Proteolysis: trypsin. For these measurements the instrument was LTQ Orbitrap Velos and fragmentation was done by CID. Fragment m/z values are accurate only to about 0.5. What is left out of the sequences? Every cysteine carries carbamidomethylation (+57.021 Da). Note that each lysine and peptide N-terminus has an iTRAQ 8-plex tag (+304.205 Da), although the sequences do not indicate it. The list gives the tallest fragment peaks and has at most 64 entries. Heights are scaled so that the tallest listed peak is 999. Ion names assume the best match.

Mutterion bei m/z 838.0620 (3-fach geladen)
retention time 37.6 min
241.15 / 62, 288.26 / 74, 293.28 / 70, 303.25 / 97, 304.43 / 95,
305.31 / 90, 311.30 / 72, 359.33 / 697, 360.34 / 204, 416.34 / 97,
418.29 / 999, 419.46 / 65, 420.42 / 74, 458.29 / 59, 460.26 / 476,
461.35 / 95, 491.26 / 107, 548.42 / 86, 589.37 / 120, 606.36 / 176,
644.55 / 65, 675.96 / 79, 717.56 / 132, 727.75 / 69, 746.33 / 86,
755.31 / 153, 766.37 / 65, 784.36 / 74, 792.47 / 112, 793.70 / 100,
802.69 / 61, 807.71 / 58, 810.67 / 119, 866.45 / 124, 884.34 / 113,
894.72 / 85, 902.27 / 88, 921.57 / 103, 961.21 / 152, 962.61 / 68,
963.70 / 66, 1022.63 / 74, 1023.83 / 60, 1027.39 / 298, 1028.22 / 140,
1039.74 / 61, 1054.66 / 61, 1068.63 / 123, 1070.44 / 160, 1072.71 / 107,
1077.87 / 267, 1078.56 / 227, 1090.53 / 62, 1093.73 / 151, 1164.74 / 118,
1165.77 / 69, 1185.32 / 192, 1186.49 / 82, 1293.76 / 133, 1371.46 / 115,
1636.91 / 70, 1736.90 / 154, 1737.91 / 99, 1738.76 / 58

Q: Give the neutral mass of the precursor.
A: Applying (m/z − 1.00728) × 3 yields 2511.164 Da.

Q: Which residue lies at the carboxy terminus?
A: R, arginine.

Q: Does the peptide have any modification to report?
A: No, none to report.

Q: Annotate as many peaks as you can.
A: {"359.33": "y3", "360.34": "y3+i", "418.29": "b1", "419.46": "b1+i", "460.26": "y4", "461.35": "y4+i", "589.37": "y5", "644.55": "b3", "717.56": "y6", "807.71": "b4", "894.72": "b5", "962.61": "b14²⁺", "1022.63": "b6", "1023.83": "b6+i", "1027.39": "b15²⁺", "1068.63": "b16-H2O²⁺", "1077.87": "b16²⁺", "1090.53": "y9", "1093.73": "b7", "1164.74": "b8", "1165.77": "b8+i", "1293.76": "b9"}

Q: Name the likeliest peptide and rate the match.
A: LPEYSQAAEEEEDQETPSR
Estimated confidence: almost certain, 99%

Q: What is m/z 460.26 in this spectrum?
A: Peak at m/z 460.26, assigned y4: the last 4 residues (TPSR), charge 1+.

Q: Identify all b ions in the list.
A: b1, b3, b4, b5, b6, b7, b8, b9, b14, b15 and b16.

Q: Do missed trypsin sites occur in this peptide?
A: None.